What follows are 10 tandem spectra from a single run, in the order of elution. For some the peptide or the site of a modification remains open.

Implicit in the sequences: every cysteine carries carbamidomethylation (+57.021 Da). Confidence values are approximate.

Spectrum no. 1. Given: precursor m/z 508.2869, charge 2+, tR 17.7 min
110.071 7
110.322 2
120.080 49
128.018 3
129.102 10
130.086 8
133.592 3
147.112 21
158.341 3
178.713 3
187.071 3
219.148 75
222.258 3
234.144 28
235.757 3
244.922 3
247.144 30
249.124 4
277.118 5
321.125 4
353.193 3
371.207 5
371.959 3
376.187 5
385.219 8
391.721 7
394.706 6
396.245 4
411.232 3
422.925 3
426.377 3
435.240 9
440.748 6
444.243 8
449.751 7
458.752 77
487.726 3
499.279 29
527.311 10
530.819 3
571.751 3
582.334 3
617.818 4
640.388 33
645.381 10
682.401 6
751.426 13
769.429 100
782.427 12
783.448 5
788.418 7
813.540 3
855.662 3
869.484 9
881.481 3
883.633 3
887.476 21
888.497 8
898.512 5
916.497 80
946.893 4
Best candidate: VFELRHSK
Estimated probability: 99%
Modified residues: none; Elemental formula: C46H74N14O12; Error: -1.8 ppm; Taxon: Homo sapiens; Precursor neutral mass: 1014.559 Da; Residues the ladder does not order: none
Interpreted peaks: 110.071 [immonium H], 120.080 [immonium F], 129.102 [y1-H2O], 130.086 [y1-NH3], 147.112 [y1], 219.148 [a2], 234.144 [y2], 247.144 [b2], 249.124 [int(FE-CO)], 277.118 [int(FE)], 353.193 [y3-H2O], 371.207 [y3], 376.187 [b3], 385.219 [y6²⁺], 391.721 [b6²⁺], 435.240 [b7²⁺], 449.751 [y7-H2O²⁺], 458.752 [y7²⁺], 499.279 [parent-H2O²⁺], 527.311 [y4], 640.388 [y5], 645.381 [b5], 751.426 [y6-H2O], 769.429 [y6], 782.427 [b6], 916.497 [y7]

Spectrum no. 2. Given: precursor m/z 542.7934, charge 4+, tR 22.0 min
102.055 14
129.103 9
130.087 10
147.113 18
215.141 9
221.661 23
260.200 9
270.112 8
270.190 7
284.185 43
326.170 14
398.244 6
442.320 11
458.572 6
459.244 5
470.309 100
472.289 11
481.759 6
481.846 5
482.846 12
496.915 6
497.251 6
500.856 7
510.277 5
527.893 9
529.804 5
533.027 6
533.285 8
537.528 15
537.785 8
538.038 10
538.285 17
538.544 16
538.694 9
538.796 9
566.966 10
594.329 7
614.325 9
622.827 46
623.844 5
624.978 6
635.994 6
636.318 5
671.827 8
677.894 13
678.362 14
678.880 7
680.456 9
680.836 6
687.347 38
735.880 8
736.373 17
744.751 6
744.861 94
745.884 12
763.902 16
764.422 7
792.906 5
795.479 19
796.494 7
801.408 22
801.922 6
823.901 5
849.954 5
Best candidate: LRSIPLDEGEDEAQRRRK
Estimated probability: 99%
Modified residues: none; Elemental formula: C89H154N32O31; Error: -0.6 ppm; Taxon: Homo sapiens; Precursor neutral mass: 2167.144 Da; Residues the ladder does not order: L1-R2, S3-I4, E12-R17
Interpreted peaks: 102.055 [immonium E], 129.103 [y1-H2O], 130.087 [y1-NH3], 147.113 [y1], 270.190 [b2], 284.185 [b5²⁺], 398.244 [b7²⁺], 442.320 [a4], 458.572 [y11³⁺], 470.309 [b4], 472.289 [y7²⁺], 496.915 [y12³⁺], 497.251 [y12³⁺+i], 529.804 [y8²⁺], 538.285 [parent-H2O⁴⁺], 538.544 [parent-NH3⁴⁺], 538.796 [parent-NH3⁴⁺+i], 566.966 [y14³⁺], 594.329 [y9²⁺], 614.325 [y10-NH3²⁺], 622.827 [y10²⁺], 680.456 [b6], 687.347 [y11²⁺], 744.861 [y12²⁺], 792.906 [y13-NH3²⁺], 795.479 [b7], 801.408 [y13²⁺]

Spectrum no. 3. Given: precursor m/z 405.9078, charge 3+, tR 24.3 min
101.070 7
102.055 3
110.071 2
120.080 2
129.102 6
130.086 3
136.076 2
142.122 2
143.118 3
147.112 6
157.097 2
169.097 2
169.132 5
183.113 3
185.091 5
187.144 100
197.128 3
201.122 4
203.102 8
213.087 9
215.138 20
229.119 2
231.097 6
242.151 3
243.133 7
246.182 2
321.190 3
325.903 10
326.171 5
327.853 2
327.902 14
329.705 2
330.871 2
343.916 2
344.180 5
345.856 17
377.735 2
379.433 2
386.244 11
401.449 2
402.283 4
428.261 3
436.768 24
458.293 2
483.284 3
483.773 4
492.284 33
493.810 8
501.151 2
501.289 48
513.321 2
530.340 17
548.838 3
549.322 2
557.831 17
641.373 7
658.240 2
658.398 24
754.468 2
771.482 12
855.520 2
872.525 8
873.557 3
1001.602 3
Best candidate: TLETLQQRVK
Estimated probability: 99%
Modified residues: none; Elemental formula: C52H94N16O17; Error: +2.7 ppm; Taxon: Homo sapiens; Precursor neutral mass: 1214.702 Da; Residues the ladder does not order: none
Interpreted peaks: 101.070 [immonium Q], 102.055 [immonium E], 129.102 [y1-H2O], 130.086 [y1-NH3], 147.112 [y1], 187.144 [a2], 197.128 [b2-H2O], 203.102 [int(ET-CO)], 213.087 [int(ET-H2O)], 215.138 [b2], 231.097 [int(ET)], 242.151 [int(LQ)], 243.133 [int(LE)], 246.182 [y2], 321.190 [y5-NH3²⁺], 326.171 [b3-H2O], 329.705 [y5²⁺], 344.180 [b3], 377.735 [y6-NH3²⁺], 386.244 [y6²⁺], 402.283 [y3], 436.768 [y7²⁺], 492.284 [y8-H2O²⁺], 501.289 [y8²⁺], 530.340 [y4], 549.322 [y9-NH3²⁺], 557.831 [y9²⁺], 641.373 [y5-NH3], 658.398 [y5], 771.482 [y6], 872.525 [y7]

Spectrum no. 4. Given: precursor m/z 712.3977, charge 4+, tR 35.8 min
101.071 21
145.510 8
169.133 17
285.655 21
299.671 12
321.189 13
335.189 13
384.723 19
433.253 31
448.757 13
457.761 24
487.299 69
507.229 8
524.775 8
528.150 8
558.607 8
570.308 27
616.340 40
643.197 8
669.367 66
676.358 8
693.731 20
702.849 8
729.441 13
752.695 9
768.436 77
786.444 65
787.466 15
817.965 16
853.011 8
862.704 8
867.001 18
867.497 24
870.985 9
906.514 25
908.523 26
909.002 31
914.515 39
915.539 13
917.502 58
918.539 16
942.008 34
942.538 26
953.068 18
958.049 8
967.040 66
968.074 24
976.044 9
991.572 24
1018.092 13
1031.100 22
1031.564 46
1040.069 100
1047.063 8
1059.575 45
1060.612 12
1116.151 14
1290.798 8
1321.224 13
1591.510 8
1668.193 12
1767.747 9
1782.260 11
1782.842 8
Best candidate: DGRLQVVPVAANQREVTVQGLEPSRK
Estimated probability: 90%
Modified residues: none; Elemental formula: C121H208N40O39; Error: +3.3 ppm; Taxon: Homo sapiens; Precursor neutral mass: 2845.562 Da; Residues the ladder does not order: D1-Q5, N12-T17, P23-K26
Interpreted peaks: 101.071 [immonium Q], 285.655 [b5²⁺], 299.671 [y5-H2O²⁺], 335.189 [b6²⁺], 384.723 [b7²⁺], 433.253 [b8²⁺], 448.757 [y8-H2O²⁺], 457.761 [y8²⁺], 487.299 [y4], 570.308 [b5], 616.340 [y5], 669.367 [b6], 768.436 [b7], 786.444 [y7], 870.985 [y15²⁺], 909.002 [b17-NH3²⁺], 914.515 [y8], 917.502 [b17²⁺], 942.008 [y17²⁺], 967.040 [b18²⁺], 1031.564 [y19-NH3²⁺], 1040.069 [y19²⁺], 1059.575 [b20²⁺]

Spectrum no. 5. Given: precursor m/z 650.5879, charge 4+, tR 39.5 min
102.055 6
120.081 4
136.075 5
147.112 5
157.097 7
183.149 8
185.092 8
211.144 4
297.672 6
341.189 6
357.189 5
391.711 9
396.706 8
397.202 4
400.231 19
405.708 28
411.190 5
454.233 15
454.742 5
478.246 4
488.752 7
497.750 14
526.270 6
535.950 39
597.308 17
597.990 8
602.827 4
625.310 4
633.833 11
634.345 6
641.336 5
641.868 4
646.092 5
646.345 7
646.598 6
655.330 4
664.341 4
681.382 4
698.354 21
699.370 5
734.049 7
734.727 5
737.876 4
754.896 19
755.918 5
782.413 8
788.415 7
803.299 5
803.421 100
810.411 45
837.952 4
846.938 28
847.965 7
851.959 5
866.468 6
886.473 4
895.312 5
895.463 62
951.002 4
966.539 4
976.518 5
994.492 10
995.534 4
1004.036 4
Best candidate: KRDPPSEPSPLEAEFQRLPSYR
Estimated probability: 90%
Modified residues: none; Elemental formula: C115H179N33O36; Error: +1.3 ppm; Taxon: Homo sapiens; Precursor neutral mass: 2598.322 Da; Residues the ladder does not order: K1-D3, A13-R22
Interpreted peaks: 102.055 [immonium E], 120.081 [immonium F], 136.075 [immonium Y], 157.097 [int(PS-CO)], 183.149 [int(PL-CO)], 185.092 [int(PS)], 211.144 [int(PL)], 297.672 [b5²⁺], 341.189 [b6²⁺], 396.706 [b7-H2O²⁺], 400.231 [b3], 405.708 [b7²⁺], 411.190 [int(PPSE)], 454.233 [b8²⁺], 497.750 [b9²⁺], 535.950 [y13³⁺], 597.308 [y15³⁺], 633.833 [y10²⁺], 664.341 [b6-NH3], 698.354 [y11²⁺], 754.896 [y12²⁺], 782.413 [a7], 803.421 [y13²⁺], 810.411 [b7], 846.938 [y14²⁺], 895.463 [y15²⁺], 994.492 [b9]

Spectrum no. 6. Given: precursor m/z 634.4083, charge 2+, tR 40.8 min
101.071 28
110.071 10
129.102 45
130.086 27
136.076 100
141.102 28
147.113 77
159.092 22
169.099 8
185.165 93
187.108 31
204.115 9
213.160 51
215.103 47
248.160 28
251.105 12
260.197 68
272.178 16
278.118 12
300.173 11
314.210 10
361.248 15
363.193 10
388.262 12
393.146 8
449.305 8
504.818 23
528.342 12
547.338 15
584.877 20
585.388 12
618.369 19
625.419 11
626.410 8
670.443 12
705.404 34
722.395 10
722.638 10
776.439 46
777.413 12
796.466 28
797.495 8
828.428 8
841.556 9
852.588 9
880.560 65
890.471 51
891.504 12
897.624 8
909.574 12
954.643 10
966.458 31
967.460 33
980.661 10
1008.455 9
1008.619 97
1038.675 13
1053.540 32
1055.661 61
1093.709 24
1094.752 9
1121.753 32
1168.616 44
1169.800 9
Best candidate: VITLRSPLQIK
Estimated probability: 99%
Modified residues: none; Elemental formula: C58H106N16O15; Error: -0.2 ppm; Taxon: Homo sapiens; Precursor neutral mass: 1266.802 Da; Residues the ladder does not order: L4-L8
Interpreted peaks: 101.071 [immonium Q], 129.102 [y1-H2O], 130.086 [y1-NH3], 147.113 [y1], 185.165 [a2], 213.160 [b2], 260.197 [y2], 314.210 [b3], 388.262 [y3], 504.818 [b9²⁺], 528.342 [y9²⁺], 584.877 [y10²⁺], 880.560 [b8], 1008.619 [b9], 1055.661 [y9]

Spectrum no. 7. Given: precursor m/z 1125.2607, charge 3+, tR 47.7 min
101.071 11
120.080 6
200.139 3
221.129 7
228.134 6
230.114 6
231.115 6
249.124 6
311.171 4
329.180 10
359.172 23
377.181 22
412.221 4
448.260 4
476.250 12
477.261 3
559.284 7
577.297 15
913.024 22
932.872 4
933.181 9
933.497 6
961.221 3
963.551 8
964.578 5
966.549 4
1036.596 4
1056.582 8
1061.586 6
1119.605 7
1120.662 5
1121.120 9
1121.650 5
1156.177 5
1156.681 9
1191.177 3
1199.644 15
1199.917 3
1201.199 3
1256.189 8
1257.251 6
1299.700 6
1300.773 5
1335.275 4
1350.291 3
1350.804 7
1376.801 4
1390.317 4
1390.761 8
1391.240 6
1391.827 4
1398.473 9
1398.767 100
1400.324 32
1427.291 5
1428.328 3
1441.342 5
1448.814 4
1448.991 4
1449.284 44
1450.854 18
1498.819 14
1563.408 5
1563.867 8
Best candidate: FTQVTPTSLSAQWTPPNVQLTGYRVRVTPK picked at isotope +1
Estimated probability: 90%
Modified residues: none; Elemental formula: C153H242N42O44; Taxon: Homo sapiens; Precursor neutral mass: 3372.760 Da (M+1 peak); Residues the ladder does not order: F1-T2, P6-T7, S10-Q12, P15-K30
Interpreted peaks: 101.071 [immonium Q], 120.080 [immonium F], 200.139 [int(QV-CO)], 221.129 [a2], 228.134 [int(QV)], 230.114 [int(TQ)], 231.115 [b2-H2O], 249.124 [b2], 311.171 [int(PNV)], 329.180 [int(TQV)], 359.172 [b3-H2O], 377.181 [b3], 476.250 [b4], 559.284 [b5-H2O], 577.297 [b5], 913.024 [y16²⁺], 963.551 [y17²⁺], 1056.582 [y18²⁺], 1199.644 [y21²⁺], 1256.189 [y22²⁺], 1299.700 [y23²⁺], 1398.767 [y25²⁺], 1449.284 [y26²⁺], 1498.819 [y27²⁺]

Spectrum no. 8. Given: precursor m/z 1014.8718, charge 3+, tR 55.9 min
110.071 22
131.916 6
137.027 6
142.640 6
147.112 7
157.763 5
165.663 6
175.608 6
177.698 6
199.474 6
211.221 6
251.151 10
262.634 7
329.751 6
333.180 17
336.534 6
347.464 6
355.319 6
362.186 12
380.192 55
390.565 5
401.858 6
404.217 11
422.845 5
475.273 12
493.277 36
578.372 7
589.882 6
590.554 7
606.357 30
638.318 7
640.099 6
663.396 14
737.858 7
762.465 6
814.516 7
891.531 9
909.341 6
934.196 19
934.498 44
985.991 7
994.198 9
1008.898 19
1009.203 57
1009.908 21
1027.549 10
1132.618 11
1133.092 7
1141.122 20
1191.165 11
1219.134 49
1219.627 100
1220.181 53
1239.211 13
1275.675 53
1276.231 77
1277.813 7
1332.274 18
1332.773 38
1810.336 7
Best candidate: ELHLLGVQVQQFQDVATRLQTAYAGEK
Estimated probability: 90%
Modified residues: none; Elemental formula: C135H216N38O42; Error: +0.0 ppm; Taxon: Homo sapiens; Precursor neutral mass: 3041.594 Da; Residues the ladder does not order: E1-H3, G6-V7, Q8-T21, A22-Y23, G25-E26
Interpreted peaks: 110.071 [immonium H], 147.112 [y1], 251.151 [int(LH)], 333.180 [y3], 362.186 [b3-H2O], 380.192 [b3], 404.217 [y4], 475.273 [b4-H2O], 493.277 [b4], 578.372 [a5], 606.357 [b5], 638.318 [y6], 762.465 [b7], 1009.203 [parent-NH3³⁺], 1219.134 [y22²⁺], 1219.627 [y11-H2O], 1275.675 [y23²⁺]

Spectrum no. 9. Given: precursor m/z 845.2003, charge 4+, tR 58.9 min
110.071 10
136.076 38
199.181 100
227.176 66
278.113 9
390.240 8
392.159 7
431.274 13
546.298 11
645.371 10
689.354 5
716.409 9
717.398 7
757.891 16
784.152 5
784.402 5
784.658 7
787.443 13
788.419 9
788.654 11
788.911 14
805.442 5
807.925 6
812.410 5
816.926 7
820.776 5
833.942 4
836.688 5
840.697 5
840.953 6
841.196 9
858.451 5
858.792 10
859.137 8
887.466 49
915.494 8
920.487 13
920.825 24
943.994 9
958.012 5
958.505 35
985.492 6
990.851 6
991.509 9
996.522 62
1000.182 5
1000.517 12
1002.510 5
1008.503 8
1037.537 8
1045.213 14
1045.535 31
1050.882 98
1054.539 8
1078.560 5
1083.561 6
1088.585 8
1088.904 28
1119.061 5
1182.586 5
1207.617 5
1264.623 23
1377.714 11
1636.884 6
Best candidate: LLYNNVSNFGRLASTLVHLGEYQAAVDGARK picked at isotope +1
Estimated probability: 85%
Modified residues: none; Elemental formula: C150H238N44O45; Taxon: Homo sapiens; Precursor neutral mass: 3376.772 Da (M+1 peak); Residues the ladder does not order: N8-A13, S14-V17, G28-K31
Interpreted peaks: 110.071 [immonium H], 136.076 [immonium Y], 199.181 [a2], 227.176 [b2], 278.113 [int(YN)], 390.240 [b3], 392.159 [int(YNN)], 431.274 [y4], 546.298 [y5], 645.371 [y6], 689.354 [y13²⁺], 716.409 [y7], 717.398 [b6], 757.891 [y14²⁺], 787.443 [y8], 816.926 [b15-H2O²⁺], 840.697 [parent-NH3⁴⁺], 840.953 [parent-NH3⁴⁺+i], 858.451 [y24³⁺], 858.792 [y24³⁺+i], 887.466 [y25³⁺], 915.494 [y9], 920.487 [y26³⁺], 920.825 [y26³⁺+i], 958.012 [y18²⁺], 958.505 [y27³⁺], 996.522 [y28³⁺], 1050.882 [y29³⁺], 1078.560 [y10], 1088.585 [y30³⁺], 1207.617 [y11], 1264.623 [y12], 1377.714 [y13]

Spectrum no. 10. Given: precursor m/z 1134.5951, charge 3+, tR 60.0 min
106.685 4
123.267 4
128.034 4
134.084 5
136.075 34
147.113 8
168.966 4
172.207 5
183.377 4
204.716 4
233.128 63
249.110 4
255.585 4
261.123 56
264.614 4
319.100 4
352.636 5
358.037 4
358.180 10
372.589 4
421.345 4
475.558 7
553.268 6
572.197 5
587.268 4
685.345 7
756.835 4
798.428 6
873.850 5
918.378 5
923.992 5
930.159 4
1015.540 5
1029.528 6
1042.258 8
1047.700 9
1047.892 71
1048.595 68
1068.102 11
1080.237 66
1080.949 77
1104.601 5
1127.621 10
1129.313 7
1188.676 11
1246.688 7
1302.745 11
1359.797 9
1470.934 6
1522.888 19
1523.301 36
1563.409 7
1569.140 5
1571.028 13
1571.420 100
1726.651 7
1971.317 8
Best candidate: YPPPTELLDLQPLPVSALRNSAFESLYQDK
Estimated probability: 60%
Precursor neutral mass: 3400.763 Da
Interpreted peaks: 136.075 [immonium Y], 147.113 [y1], 233.128 [a2], 261.123 [b2], 358.180 [b3], 553.268 [y4], 1015.540 [y27³⁺], 1047.892 [y28³⁺], 1080.237 [y29³⁺]

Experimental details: The sample material stems from Homo sapiens. Digestion protease: trypsin. The peptide ions were fragmented by HCD.